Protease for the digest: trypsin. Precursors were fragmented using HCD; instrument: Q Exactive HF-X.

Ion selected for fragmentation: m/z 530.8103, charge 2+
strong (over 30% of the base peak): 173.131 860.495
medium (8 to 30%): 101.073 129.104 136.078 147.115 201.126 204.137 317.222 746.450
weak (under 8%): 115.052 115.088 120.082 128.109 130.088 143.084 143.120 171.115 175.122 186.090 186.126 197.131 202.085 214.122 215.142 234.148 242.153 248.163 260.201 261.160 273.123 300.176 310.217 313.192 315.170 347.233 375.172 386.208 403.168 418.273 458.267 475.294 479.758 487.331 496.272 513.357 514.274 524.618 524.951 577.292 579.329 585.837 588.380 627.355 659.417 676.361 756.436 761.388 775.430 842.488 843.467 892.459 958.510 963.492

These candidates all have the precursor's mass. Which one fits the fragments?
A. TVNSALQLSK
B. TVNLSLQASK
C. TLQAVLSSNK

Candidate A. The b and y ion matches total 10 for A, 7 for B and 3 for C.

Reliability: confident, 99%
Fragment assignments: 101.073: imm Q | 129.104: y1-18 | 130.088: y1-17 | 147.115: y1 | 173.131: a2 | 201.126: b2 | 202.085: internal NS | 234.148: y2 | 242.153: internal LQ | 273.123: internal NSA | 313.192: internal ALQ | 315.170: b3 | 347.233: y3 | 386.208: internal NSAL | 458.267: y4-17 | 475.294: y4 | 588.380: y5 | 659.417: y6 | 746.450: y7 | 842.488: y8-18 | 843.467: y8-17 | 860.495: y8
Apparently also in the isolation window: AAAAVVSDDLK, charge 2, m/z 530.29; its peaks: 143.084: b2 | 214.122: b3 | 260.201: y2 | 577.292: y5 | 676.361: y6 | 775.430: y7